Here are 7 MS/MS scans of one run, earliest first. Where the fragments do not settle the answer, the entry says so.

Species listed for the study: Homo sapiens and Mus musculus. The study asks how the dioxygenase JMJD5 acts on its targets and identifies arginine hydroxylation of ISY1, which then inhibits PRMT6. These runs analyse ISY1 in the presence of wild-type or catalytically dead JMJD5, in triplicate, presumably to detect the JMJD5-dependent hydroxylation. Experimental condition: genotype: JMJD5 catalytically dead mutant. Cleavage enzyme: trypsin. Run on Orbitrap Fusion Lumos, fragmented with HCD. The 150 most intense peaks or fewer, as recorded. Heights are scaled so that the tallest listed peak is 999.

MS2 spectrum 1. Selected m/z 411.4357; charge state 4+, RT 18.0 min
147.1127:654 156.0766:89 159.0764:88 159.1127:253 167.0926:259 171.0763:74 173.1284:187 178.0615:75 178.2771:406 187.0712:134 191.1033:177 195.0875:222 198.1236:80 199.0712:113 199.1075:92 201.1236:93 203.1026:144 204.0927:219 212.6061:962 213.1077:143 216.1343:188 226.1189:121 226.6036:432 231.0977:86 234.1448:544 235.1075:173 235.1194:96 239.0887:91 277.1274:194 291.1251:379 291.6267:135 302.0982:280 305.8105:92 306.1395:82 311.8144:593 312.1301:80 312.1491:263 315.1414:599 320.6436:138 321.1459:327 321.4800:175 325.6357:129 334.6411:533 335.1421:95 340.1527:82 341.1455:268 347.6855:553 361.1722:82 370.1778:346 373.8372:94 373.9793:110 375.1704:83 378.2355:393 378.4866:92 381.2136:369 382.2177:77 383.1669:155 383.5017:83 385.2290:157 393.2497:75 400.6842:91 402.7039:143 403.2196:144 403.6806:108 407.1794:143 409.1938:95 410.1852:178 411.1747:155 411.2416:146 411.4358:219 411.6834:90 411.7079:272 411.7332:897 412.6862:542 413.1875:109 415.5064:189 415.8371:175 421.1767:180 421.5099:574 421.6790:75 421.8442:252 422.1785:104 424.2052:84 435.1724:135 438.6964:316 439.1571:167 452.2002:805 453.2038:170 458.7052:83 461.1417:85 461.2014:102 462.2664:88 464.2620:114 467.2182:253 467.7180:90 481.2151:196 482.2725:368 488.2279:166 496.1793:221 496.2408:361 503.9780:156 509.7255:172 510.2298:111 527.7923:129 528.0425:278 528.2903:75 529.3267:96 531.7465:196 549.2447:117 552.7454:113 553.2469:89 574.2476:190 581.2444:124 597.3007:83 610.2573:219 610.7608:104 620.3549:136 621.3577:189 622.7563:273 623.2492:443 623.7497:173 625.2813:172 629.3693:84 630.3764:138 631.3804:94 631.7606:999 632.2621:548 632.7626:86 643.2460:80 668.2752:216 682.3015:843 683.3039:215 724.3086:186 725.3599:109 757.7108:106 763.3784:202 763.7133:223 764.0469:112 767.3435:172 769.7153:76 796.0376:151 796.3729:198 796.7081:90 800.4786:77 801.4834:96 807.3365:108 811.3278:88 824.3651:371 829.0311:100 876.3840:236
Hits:
* [+43.0058]-DRHESVGHGEDFSK - 80%
Observed mass: 1641.714 Da
Marked peaks: 147.1127: y1, 159.0764: int. GE-CO, 167.0926: int. GH-CO, 187.0712: int. GE, 195.0875: int. GH, 216.1343: y2-H2O, 226.6036: b3^2, 234.1448: y2, 235.1075: int. FS, 291.1251: b4^2, 291.6267: b4^2 M+1, 302.0982: int. GED, 315.1414: b2, 321.1459: b8^3, 321.4800: b8^3 M+1, 325.6357: b5-H2O^2, 334.6411: b5^2, 335.1421: b5^2 M+1, 340.1527: b9^3, 375.1704: b6-H2O^2, 381.2136: y3, 382.2177: y3 M+1, 383.1669: b10^3, 383.5017: b10^3 M+1, 403.6806: b7-H2O^2, 407.1794: precursor-NH3^4, 411.4358: precursor^4, 411.6834: precursor^4 M+1, 421.5099: b11^3, 421.8442: b11^3 M+1, 422.1785: b11^3 M+2, 424.2052: a3, 435.1724: b3-NH3, 438.6964: y8^2, 439.1571: int. HGED, 452.2002: b3, 453.2038: b3 M+1, 481.2151: b8^2, 488.2279: y9^2, 496.2408: y4, 509.7255: b9^2, 510.2298: b9^2 M+1, 531.7465: y10^2, 553.2469: a4, 574.2476: b10^2, 581.2444: b4, 622.7563: b11-H2O^2, 623.2492: b11-NH3^2, 623.7497: b11-NH3^2 M+1, 625.2813: y5, 631.7606: b11^2, 632.2621: b11^2 M+1, 632.7626: b11^2 M+2, 668.2752: b5, 682.3015: y6, 683.3039: y6 M+1, 767.3435: b6, 796.3729: a7, 807.3365: b7-NH3, 824.3651: b7, 876.3840: y8

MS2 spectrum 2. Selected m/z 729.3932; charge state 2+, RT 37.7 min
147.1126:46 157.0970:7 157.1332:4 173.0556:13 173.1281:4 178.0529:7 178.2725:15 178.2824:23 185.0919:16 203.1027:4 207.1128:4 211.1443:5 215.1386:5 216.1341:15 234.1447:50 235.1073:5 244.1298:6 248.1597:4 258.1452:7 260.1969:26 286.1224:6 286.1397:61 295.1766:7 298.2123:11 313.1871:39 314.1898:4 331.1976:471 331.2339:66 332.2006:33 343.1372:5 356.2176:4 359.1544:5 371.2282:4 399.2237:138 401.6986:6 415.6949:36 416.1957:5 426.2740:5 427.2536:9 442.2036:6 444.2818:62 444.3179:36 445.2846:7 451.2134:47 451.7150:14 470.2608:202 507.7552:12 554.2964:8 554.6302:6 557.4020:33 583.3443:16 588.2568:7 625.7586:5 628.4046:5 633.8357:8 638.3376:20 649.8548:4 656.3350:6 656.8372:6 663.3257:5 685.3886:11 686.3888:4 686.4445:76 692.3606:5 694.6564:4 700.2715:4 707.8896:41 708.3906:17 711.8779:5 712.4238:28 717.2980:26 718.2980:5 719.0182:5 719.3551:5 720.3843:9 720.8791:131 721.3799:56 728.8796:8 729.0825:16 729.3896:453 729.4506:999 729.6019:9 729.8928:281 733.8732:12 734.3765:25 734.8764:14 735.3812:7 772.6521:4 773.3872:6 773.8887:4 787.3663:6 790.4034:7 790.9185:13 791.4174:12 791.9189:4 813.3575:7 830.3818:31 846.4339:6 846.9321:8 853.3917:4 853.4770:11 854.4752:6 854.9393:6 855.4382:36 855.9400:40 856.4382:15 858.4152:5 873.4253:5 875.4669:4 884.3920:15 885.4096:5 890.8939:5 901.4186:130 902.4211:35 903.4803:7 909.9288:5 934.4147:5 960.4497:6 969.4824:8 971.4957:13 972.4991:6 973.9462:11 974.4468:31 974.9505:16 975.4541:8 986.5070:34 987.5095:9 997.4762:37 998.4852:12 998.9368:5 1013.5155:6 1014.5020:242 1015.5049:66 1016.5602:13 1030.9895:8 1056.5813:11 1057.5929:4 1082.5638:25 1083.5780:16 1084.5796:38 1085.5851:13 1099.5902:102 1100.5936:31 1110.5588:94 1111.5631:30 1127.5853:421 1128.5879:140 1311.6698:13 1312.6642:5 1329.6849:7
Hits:
* [+43.0058]-RVC[+57.0215]EEIAIIPSK - 25%
Observed mass: 1456.772 Da
Marked peaks: 147.1126: y1, 157.0970: int. PS-CO, 185.0919: int. PS, 211.1443: int. IP, 216.1341: y2-H2O, 234.1447: y2, 298.2123: int. IAI, 313.1871: y3-H2O, 314.1898: y3-H2O M+1, 331.1976: y3, 332.2006: y3 M+1, 415.6949: b6^2, 416.1957: b6^2 M+1, 426.2740: y4-H2O, 427.2536: y4-NH3, 442.2036: b7-H2O^2, 444.2818: y4, 445.2846: y4 M+1, 451.2134: b7^2, 451.7150: b7^2 M+1, 507.7552: b8^2, 588.2568: b4, 628.4046: y6, 656.3350: b11^2, 656.8372: b11^2 M+1, 700.2715: b5-NH3, 717.2980: b5, 718.2980: b5 M+1, 720.3843: precursor-H2O^2, 720.8791: precursor-NH3^2, 721.3799: precursor-NH3^2 M+1, 729.3896: precursor^2, 729.8928: precursor^2 M+1, 813.3575: b6-NH3, 830.3818: b6, 873.4253: a7, 884.3920: b7-NH3, 901.4186: b7, 902.4211: b7 M+1, 986.5070: a8, 987.5095: a8 M+1, 997.4762: b8-NH3, 998.4852: b8-NH3 M+1, 1014.5020: b8, 1015.5049: b8 M+1, 1099.5902: a9, 1100.5936: a9 M+1, 1110.5588: b9-NH3, 1111.5631: b9-NH3 M+1, 1127.5853: b9, 1128.5879: b9 M+1, 1311.6698: b11, 1312.6642: b11 M+1

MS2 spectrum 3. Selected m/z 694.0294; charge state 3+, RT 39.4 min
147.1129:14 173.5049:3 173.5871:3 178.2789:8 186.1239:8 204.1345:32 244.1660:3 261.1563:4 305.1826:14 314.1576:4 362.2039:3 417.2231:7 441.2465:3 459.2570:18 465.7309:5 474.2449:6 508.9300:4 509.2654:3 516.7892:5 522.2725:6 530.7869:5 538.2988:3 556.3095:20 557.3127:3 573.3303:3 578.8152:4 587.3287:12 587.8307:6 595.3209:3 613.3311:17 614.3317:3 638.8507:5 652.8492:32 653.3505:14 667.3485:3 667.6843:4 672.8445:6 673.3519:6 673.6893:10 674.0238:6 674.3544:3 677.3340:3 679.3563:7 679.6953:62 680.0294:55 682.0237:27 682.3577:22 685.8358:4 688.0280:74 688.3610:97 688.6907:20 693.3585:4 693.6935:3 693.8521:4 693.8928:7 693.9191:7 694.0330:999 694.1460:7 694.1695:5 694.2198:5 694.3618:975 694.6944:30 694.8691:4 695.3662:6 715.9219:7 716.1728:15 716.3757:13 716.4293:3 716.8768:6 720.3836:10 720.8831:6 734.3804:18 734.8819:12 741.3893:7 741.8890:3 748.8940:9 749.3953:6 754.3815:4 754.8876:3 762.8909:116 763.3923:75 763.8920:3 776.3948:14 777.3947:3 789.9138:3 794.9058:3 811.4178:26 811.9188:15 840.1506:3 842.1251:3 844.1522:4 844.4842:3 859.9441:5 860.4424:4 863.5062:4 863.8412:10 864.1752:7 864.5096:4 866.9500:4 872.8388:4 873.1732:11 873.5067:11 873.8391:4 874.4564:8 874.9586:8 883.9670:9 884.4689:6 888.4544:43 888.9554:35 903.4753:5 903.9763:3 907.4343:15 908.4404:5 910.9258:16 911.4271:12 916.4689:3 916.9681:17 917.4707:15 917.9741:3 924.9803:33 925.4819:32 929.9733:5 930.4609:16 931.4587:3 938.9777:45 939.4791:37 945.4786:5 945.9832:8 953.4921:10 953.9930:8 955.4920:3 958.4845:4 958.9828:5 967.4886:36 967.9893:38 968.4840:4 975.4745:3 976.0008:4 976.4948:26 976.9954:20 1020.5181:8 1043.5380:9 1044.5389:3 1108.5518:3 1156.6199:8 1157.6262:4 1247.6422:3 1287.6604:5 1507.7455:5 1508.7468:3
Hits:
* [+43.0058]-NRSLYRNILMYGPPGTGK - 30%
Observed mass: 2079.066 Da
Marked peaks: 147.1129: y1, 186.1239: y2-H2O, 204.1345: y2, 305.1826: y3, 314.1576: b2, 362.2039: y4, 417.2231: b6^2, 441.2465: y5-H2O, 459.2570: y5, 465.7309: b7-NH3^2, 474.2449: b7^2, 522.2725: b8-NH3^2, 530.7869: b8^2, 538.2988: y6-H2O, 556.3095: y6, 557.3127: y6 M+1, 578.8152: b9-NH3^2, 587.3287: b9^2, 587.8307: b9^2 M+1, 595.3209: y7-H2O, 613.3311: y7, 614.3317: y7 M+1, 652.8492: b10^2, 653.3505: b10^2 M+1, 677.3340: b5, 688.0280: precursor-H2O^3, 688.3610: precursor-H2O^3 M+1, 688.6907: precursor-H2O^3 M+2, 694.0330: precursor^3, 734.3804: b11^2, 734.8819: b11^2 M+1, 754.3815: b12-NH3^2, 754.8876: b12-NH3^2 M+1, 762.8909: b12^2, 763.3923: b12^2 M+1, 763.8920: b12^2 M+2, 776.3948: y8, 777.3947: y8 M+1, 811.4178: b13^2, 811.9188: b13^2 M+1, 859.9441: b14^2, 860.4424: b14^2 M+1, 883.9670: y16^2, 884.4689: y16^2 M+1, 888.4544: b15^2, 888.9554: b15^2 M+1, 907.4343: y9, 908.4404: y9 M+1, 929.9733: b16-H2O^2, 930.4609: b7-NH3, 931.4587: b7-NH3 M+1, 938.9777: b16^2, 939.4791: b16^2 M+1, 958.4845: b17-H2O^2, 958.9828: b17-NH3^2, 967.4886: b17^2, 967.9893: b17^2 M+1, 968.4840: b17^2 M+2, 1020.5181: y10, 1043.5380: b8-NH3, 1044.5389: b8-NH3 M+1, 1156.6199: b9-NH3, 1157.6262: b9-NH3 M+1, 1247.6422: y12, 1287.6604: b10-NH3, 1507.7455: b12-NH3, 1508.7468: b12-NH3 M+1

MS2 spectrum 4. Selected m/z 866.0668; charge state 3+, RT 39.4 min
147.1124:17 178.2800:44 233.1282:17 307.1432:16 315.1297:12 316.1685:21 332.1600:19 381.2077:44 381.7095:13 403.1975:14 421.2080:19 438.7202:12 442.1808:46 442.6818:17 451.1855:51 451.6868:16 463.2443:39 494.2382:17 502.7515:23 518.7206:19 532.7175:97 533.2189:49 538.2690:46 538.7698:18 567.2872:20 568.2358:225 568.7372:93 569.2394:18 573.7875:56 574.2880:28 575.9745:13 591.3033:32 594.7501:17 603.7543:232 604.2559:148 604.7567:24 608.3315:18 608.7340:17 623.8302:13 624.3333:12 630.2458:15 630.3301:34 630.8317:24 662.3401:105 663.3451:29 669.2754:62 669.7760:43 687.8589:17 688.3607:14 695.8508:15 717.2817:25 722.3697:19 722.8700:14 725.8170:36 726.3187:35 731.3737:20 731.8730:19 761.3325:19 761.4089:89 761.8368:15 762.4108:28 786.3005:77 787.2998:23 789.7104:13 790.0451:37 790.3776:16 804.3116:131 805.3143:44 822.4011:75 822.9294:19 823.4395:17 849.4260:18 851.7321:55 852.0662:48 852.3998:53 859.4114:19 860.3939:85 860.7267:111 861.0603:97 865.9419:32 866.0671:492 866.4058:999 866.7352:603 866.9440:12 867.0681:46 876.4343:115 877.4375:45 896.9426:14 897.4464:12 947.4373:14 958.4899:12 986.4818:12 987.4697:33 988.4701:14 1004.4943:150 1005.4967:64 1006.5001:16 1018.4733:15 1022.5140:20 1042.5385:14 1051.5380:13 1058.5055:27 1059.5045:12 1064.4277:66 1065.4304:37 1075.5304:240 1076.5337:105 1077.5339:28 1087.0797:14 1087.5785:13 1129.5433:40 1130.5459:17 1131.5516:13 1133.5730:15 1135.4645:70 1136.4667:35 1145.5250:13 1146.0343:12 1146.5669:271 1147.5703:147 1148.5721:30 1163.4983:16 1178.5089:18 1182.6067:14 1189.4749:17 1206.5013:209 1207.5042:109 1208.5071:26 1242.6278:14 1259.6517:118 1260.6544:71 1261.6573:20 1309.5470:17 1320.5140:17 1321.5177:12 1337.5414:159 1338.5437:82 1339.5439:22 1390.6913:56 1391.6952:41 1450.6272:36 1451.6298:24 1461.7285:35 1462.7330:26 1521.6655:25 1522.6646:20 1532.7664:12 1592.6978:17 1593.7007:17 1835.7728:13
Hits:
* [+43.0058]-ADRDESSPYAAMLAAQDVAQRC[+57.0215]K - 25%
Observed mass: 2595.179 Da
Marked peaks: 147.1124: y1, 307.1432: y2, 315.1297: int. AQD, 316.1685: int. AML, 332.1600: int. PYA, 381.2077: y6^2, 381.7095: y6^2 M+1, 403.1975: int. PYAA, 438.7202: y7^2, 442.1808: b8-H2O^2, 442.6818: b8-H2O^2 M+1, 451.1855: b8^2, 451.6868: b8^2 M+1, 463.2443: y3, 494.2382: y8-NH3^2, 502.7515: y8^2, 532.7175: b9^2, 533.2189: b9^2 M+1, 538.2690: y9^2, 538.7698: y9^2 M+1, 568.2358: b10^2, 568.7372: b10^2 M+1, 569.2394: b10^2 M+2, 573.7875: y10^2, 574.2880: y10^2 M+1, 591.3033: y4, 594.7501: b11-H2O^2, 603.7543: b11^2, 604.2559: b11^2 M+1, 604.7567: b11^2 M+2, 630.2458: b5, 630.3301: y11^2, 630.8317: y11^2 M+1, 662.3401: y5, 663.3451: y5 M+1, 669.2754: b12^2, 669.7760: b12^2 M+1, 695.8508: y12^2, 717.2817: b6, 722.3697: y13-H2O^2, 722.8700: y13-H2O^2 M+1, 725.8170: b13^2, 726.3187: b13^2 M+1, 731.3737: y13^2, 731.8730: y13^2 M+1, 761.3325: b14^2, 761.4089: y6, 761.8368: b14^2 M+1, 762.4108: y6 M+1, 786.3005: b7-H2O, 787.2998: b7-H2O M+1, 789.7104: y21^3, 790.0451: y21^3 M+1, 790.3776: y21^3 M+2, 804.3116: b7, 805.3143: b7 M+1, 859.4114: y7-NH3, 860.3939: precursor-NH3^3, 860.7267: precursor-NH3^3 M+1, 861.0603: precursor-NH3^3 M+2, 866.0671: precursor^3, 866.4058: precursor^3 M+1, 866.7352: precursor^3 M+2, 867.0681: precursor^3 M+3, 876.4343: y7, 877.4375: y7 M+1, 896.9426: y16^2, 897.4464: y16^2 M+1, 986.4818: y8-H2O, 987.4697: y8-NH3, 988.4701: y8-NH3 M+1, 1004.4943: y8, 1005.4967: y8 M+1, 1006.5001: y8 M+2, 1058.5055: y9-NH3, 1059.5045: y9-NH3 M+1, 1064.4277: b9, 1065.4304: b9 M+1, 1075.5304: y9, 1076.5337: y9 M+1, 1077.5339: y9 M+2, 1129.5433: y10-NH3, 1130.5459: y10-NH3 M+1, 1131.5516: y10-NH3 M+2, 1135.4645: b10, 1136.4667: b10 M+1, 1145.5250: b21^2, 1146.0343: b21^2 M+1, 1146.5669: y10, 1147.5703: y10 M+1, 1148.5721: y10 M+2, 1178.5089: a11, 1189.4749: b11-NH3, 1206.5013: b11, 1207.5042: b11 M+1, 1208.5071: b11 M+2, 1242.6278: y11-NH3, 1259.6517: y11, 1260.6544: y11 M+1, 1261.6573: y11 M+2, 1309.5470: a12, 1320.5140: b12-NH3, 1321.5177: b12-NH3 M+1, 1337.5414: b12, 1338.5437: b12 M+1, 1339.5439: b12 M+2, 1390.6913: y12, 1391.6952: y12 M+1, 1450.6272: b13, 1451.6298: b13 M+1, 1461.7285: y13, 1462.7330: y13 M+1, 1521.6655: b14, 1522.6646: b14 M+1, 1532.7664: y14, 1592.6978: b15, 1593.7007: b15 M+1, 1835.7728: b17

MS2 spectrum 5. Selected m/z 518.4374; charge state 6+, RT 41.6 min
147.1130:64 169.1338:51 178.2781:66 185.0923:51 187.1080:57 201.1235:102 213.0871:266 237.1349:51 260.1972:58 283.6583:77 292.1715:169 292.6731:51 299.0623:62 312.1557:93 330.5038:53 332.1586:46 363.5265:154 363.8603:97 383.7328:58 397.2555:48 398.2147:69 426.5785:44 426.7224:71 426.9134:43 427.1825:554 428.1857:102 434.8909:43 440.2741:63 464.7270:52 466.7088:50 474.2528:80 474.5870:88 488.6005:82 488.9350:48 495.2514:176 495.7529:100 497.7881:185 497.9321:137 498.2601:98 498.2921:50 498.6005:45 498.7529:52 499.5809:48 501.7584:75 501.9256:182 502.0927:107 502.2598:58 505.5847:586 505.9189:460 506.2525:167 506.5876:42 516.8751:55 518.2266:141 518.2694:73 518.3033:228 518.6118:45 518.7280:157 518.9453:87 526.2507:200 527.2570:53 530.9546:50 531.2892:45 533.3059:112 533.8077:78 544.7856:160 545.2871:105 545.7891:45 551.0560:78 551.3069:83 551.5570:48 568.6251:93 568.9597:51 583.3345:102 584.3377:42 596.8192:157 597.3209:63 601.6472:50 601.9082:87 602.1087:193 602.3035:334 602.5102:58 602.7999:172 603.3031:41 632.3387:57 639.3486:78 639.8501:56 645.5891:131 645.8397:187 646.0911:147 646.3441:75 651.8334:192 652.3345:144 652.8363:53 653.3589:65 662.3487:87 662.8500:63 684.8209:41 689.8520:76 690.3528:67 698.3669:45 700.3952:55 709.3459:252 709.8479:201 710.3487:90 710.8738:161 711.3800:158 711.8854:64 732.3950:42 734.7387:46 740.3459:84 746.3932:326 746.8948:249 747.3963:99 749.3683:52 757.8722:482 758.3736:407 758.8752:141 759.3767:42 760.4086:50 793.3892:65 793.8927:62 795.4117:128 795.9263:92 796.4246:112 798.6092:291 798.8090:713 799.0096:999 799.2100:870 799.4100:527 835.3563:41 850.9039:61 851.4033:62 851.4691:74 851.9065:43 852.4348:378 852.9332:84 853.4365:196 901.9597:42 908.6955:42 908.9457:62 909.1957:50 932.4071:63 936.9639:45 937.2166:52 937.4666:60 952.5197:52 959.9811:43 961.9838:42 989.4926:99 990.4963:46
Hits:
* VPDVDIRGPKVDIDAPDVDVHGPDWHLK at M+1 - 98%
Protein match: Neuroblast differentiation-associated protein AHNAK (AHNAK, Q09666)
Position in protein: 2215-2242
Species: Homo sapiens
Observed mass: 3104.581 Da (M+1 peak)
Marked peaks: 147.1130: y1, 169.1338: a2, 260.1972: y2, 283.6583: y4-NH3^2, 292.1715: y4^2, 292.6731: y4^2 M+1, 312.1557: b3, 330.5038: y8^3, 363.5265: y9^3, 363.8603: y9^3 M+1, 397.2555: y3, 426.7224: y7^2, 427.1825: int. PDVD, 428.1857: int. PDVD M+1, 434.8909: y11^3, 495.2514: y8^2, 495.7529: y8^2 M+1, 501.7584: y27^6, 501.9256: y27^6 M+1, 502.0927: y27^6 M+2, 502.2598: y27^6 M+3, 505.5847: y13^3, 505.9189: y13^3 M+1, 506.2525: y13^3 M+2, 506.5876: y13^3 M+3, 518.2694: precursor^6, 526.2507: b5, 527.2570: b5 M+1, 530.9546: b15^3, 531.2892: b15^3 M+1, 544.7856: y9^2, 545.2871: y9^2 M+1, 545.7891: y9^2 M+2, 583.3345: y4, 584.3377: y4 M+1, 601.6472: b17^3, 602.3035: y10^2, 602.7999: y10^2 M+1, 603.3031: y10^2 M+2, 651.8334: y11^2, 652.3345: y11^2 M+1, 652.8363: y11^2 M+2, 698.3669: y5, 709.3459: y12^2, 709.8479: y12^2 M+1, 710.3487: y12^2 M+2, 757.8722: y13^2, 758.3736: y13^2 M+1, 758.8752: y13^2 M+2, 759.3767: y13^2 M+3, 760.4086: b14^2, 793.3892: y14^2, 793.8927: y14^2 M+1, 795.4117: y6, 795.9263: b15^2, 796.4246: b15^2 M+1, 850.9039: y15^2, 851.4033: y15^2 M+1, 851.9065: y15^2 M+2, 852.4348: y7, 853.4365: y7 M+1, 901.9597: b17^2, 989.4926: y8, 990.4963: y8 M+1

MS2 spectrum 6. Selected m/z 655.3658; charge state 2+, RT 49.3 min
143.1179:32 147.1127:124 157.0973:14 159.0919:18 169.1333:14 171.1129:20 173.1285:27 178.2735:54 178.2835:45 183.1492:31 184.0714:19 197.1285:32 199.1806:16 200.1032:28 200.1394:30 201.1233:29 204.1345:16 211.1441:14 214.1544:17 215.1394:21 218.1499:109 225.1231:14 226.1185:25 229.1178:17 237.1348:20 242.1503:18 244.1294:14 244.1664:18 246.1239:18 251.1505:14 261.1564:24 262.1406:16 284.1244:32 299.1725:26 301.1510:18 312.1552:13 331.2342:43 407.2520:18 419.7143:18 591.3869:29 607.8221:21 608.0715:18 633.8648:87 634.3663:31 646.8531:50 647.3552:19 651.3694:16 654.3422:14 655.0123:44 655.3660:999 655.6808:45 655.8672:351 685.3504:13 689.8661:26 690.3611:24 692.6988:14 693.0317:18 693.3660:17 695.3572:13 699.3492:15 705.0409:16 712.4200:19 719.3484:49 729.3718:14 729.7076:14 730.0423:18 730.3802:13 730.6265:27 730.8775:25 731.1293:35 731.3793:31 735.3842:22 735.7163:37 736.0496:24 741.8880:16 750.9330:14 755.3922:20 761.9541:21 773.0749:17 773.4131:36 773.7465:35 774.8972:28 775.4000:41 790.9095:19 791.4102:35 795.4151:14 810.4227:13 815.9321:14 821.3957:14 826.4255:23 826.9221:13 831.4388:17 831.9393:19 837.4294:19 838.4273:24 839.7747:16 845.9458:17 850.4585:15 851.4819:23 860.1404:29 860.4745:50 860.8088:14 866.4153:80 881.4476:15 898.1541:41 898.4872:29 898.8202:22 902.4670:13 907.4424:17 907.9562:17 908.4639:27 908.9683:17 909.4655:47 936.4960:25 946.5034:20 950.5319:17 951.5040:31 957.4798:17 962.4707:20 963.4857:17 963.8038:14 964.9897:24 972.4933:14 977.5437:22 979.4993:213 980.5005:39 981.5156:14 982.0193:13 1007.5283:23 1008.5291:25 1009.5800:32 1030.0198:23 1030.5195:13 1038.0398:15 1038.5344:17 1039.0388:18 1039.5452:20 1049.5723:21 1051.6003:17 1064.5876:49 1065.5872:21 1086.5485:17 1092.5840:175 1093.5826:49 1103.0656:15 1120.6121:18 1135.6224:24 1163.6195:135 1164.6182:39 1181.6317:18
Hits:
* [+43.0058]-SAVFRDFLLAK - 30%
Observed mass: 1308.717 Da
Marked peaks: 147.1127: y1, 184.0714: b2-H2O, 200.1394: y2-H2O, 201.1233: y2-NH3, 218.1499: y2, 301.1510: b3, 331.2342: y3, 591.3869: y5, 646.8531: precursor-NH3^2, 647.3552: precursor-NH3^2 M+1, 655.3660: precursor^2, 655.8672: precursor^2 M+1, 719.3484: b6, 866.4153: b7, 951.5040: a8, 962.4707: b8-NH3, 979.4993: b8, 980.5005: b8 M+1, 1009.5800: y8, 1064.5876: a9, 1065.5872: a9 M+1, 1092.5840: b9, 1093.5826: b9 M+1, 1135.6224: a10, 1163.6195: b10, 1164.6182: b10 M+1

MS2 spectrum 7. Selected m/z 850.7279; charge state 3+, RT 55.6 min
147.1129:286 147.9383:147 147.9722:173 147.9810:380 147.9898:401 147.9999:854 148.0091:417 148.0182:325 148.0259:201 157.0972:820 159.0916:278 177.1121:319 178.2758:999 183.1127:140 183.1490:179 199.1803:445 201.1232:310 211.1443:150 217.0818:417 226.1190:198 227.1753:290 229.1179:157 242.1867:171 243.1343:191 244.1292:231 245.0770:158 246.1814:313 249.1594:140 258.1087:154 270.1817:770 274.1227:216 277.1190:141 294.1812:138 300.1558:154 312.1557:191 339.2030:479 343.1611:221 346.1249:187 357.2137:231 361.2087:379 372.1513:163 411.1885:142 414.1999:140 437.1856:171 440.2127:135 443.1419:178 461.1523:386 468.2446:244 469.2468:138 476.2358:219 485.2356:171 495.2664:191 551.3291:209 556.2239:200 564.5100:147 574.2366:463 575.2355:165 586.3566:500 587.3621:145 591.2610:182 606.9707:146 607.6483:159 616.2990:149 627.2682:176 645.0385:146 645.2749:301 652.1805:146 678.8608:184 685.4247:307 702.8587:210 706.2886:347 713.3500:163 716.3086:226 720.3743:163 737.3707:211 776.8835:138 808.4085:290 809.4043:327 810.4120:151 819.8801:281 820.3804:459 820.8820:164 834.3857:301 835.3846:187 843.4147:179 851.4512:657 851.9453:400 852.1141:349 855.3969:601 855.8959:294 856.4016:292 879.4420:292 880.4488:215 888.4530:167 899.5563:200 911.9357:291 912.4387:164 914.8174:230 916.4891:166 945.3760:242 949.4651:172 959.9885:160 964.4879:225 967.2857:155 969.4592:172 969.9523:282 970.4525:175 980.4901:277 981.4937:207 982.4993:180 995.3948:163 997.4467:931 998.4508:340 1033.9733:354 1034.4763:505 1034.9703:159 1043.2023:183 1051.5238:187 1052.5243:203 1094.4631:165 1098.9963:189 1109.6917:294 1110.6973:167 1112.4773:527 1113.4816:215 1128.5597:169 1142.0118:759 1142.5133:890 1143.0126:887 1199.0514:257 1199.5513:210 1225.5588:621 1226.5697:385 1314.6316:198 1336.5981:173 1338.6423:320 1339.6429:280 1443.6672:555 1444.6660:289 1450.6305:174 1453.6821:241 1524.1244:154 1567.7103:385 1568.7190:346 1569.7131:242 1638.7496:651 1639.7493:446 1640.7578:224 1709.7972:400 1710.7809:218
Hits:
* LC[+57.0215]YVALDFEQEMATAASSSSLEK - 90%
Observed mass: 2549.162 Da
Marked peaks: 147.1129: y1, 274.1227: b2, 437.1856: b3, 720.3743: b6, 737.3707: y7, 808.4085: y8, 879.4420: y9, 880.4488: y9 M+1, 980.4901: y10, 981.4937: y10 M+1, 982.4993: y10 M+2, 1051.5238: y11, 1052.5243: y11 M+1